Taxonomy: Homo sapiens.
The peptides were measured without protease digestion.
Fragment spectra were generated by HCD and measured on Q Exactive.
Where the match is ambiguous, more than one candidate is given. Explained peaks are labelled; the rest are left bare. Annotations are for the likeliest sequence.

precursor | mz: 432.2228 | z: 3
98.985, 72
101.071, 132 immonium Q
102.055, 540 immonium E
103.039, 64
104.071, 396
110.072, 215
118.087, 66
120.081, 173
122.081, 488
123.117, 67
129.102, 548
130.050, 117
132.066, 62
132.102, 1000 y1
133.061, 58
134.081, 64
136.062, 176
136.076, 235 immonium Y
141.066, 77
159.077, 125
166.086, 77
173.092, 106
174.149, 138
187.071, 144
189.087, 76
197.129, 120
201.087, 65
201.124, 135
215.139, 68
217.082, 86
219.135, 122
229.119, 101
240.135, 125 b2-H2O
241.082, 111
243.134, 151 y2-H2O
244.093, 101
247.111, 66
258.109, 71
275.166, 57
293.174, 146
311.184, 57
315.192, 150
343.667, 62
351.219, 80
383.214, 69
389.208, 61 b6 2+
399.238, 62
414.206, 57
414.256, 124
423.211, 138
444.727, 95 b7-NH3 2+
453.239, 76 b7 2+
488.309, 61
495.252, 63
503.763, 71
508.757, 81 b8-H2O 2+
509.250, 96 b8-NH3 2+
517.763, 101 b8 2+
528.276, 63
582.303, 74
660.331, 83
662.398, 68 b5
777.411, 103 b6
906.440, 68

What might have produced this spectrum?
{"KEKYIDQEEL": "high, 99%"}

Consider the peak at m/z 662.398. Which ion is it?
m/z: 662.398 | Ion: b5 | Description: the first 5 residues (KEKYI), charge 1+

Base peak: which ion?
The ion observed at m/z 132.102 is y1. It represents the last residue (L), charge 1+.

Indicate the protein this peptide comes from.
Heat shock protein HSP 90-alpha A2 (HSP90AA2P, Q14568), residues 280 to 289 (not unique: other genes encoding it, 3).

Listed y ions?
y1.